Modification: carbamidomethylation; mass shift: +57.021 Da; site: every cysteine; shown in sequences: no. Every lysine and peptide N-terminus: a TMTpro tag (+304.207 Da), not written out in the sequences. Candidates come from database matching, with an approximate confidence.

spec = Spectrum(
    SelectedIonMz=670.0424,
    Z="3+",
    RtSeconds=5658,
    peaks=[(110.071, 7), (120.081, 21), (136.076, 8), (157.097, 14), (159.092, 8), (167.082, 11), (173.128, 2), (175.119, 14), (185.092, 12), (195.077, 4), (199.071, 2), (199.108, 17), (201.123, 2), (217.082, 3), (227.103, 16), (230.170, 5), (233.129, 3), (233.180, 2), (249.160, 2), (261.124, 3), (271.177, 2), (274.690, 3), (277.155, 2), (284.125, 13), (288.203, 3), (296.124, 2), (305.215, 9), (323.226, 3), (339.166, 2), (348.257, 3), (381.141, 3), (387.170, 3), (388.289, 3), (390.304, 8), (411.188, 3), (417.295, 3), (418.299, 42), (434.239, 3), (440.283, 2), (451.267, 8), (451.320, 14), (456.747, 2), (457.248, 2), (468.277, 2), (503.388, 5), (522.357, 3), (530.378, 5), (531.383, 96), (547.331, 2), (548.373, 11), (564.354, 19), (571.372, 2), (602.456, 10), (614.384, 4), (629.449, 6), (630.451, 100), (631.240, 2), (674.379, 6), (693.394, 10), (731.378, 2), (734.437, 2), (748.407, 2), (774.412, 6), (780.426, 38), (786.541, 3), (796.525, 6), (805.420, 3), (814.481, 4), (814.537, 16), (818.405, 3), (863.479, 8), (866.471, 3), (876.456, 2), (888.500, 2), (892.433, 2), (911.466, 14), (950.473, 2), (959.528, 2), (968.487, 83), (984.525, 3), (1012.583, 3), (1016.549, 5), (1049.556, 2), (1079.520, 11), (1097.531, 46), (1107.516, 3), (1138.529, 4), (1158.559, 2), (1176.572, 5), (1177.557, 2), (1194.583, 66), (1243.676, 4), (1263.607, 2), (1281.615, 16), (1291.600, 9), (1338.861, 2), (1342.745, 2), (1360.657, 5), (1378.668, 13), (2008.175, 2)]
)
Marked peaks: 630.451 b3; 531.383 b2; 968.487 y8; 1194.583 y10; 1097.531 y9; 418.299 b1; 780.426 y6; 564.354 y4; 199.108 internal-PE-CO; 814.537 b5; 1281.615 y11; 227.103 internal-PE; 911.466 y7; 157.097 internal-PS-CO; 175.119 y1; 284.125 internal-PEG; 1378.668 y12; 185.092 internal-PS; 167.082 internal-PS-H2O; 1079.520 y9-H2O; 602.456 a3; 693.394 y5; 305.215 whole tag; 390.304 a1; 451.267 y3; 136.076 Y immonium; 796.525 b5-H2O; 1176.572 y10-H2O; 503.388 a2; 1360.657 y12-H2O; 786.541 a5; 288.203 y2; 434.239 y3-NH3; 411.188 internal-PSPE; 217.082 internal-SE; 631.240 internal-PEGMSE; 271.177 y2-NH3; 950.473 y8-H2O; 1263.607 y11-H2O; 249.160 internal-IY-CO; 1177.557 y10-NH3; 199.071 internal-SE-H2O; 277.155 internal-IY
Best hit: LLVPSPEGMSEIYLR 99%
Calculated mass: 2007.1035 Da
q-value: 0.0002
Taxon: Rattus norvegicus

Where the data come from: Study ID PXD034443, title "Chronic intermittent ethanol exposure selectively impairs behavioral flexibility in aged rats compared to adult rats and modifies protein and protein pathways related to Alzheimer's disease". Taxon: Rattus norvegicus. The sample: material: hippocampus; time: young adult (8 weeks old at start); tmt mix: ethanol gavage and water gavage rats; fraction: 10. Enzyme: trypsin. Which instrument? Q Exactive HF.